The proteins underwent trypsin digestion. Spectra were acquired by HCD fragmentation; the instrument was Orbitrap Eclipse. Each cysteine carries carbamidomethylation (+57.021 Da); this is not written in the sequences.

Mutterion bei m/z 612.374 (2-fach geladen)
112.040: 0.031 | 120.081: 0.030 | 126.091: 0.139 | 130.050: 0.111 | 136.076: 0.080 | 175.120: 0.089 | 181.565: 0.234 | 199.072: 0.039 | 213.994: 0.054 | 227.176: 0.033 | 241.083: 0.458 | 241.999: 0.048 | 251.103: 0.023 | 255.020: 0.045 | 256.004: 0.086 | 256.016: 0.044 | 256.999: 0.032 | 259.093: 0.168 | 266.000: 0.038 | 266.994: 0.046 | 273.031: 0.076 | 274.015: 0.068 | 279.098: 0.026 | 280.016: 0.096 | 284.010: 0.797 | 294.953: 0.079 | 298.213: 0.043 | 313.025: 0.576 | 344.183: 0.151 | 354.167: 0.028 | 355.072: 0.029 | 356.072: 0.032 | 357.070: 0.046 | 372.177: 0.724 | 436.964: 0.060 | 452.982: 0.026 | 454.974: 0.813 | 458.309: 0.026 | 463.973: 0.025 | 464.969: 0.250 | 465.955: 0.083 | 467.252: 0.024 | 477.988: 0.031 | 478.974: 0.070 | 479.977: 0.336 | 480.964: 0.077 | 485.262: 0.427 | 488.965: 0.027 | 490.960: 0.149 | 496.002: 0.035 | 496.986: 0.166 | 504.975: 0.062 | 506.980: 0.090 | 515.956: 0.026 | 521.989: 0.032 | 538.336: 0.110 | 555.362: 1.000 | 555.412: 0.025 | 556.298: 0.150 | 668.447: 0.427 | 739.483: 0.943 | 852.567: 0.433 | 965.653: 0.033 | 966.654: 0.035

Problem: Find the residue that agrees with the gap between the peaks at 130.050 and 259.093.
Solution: Taking the difference yields 129.043, in agreement with glutamate (E), residue mass 129.043.

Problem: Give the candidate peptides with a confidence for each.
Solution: [+42.0106]-SELLAIPLK[+42.0106]R
Confidence: 99%

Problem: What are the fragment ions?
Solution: [(126.091, "immonium K(ac)-NH3"), (130.050, "b1"), (175.120, "y1"), (227.176, "internal LL"), (241.083, "b2-H2O"), (259.093, "b2"), (298.213, "internal LLA"), (344.183, "a3"), (354.167, "b3-H2O"), (372.177, "b3"), (458.309, "y3"), (467.252, "b4-H2O"), (485.262, "b4"), (538.336, "y4-NH3"), (555.362, "y4"), (556.298, "b5"), (668.447, "y5"), (739.483, "y6"), (852.567, "y7"), (965.653, "y8"), (966.654, "y8 M+1")]

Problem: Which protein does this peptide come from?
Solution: pH-response regulator protein palA/RIM20 (RIM20, Q12033), residues 2 to 11.

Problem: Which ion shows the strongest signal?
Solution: The peak at m/z 555.362 is assigned to y4, which represents the last 4 residues (PLKR), charge 1+.

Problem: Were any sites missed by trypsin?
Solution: No missed sites.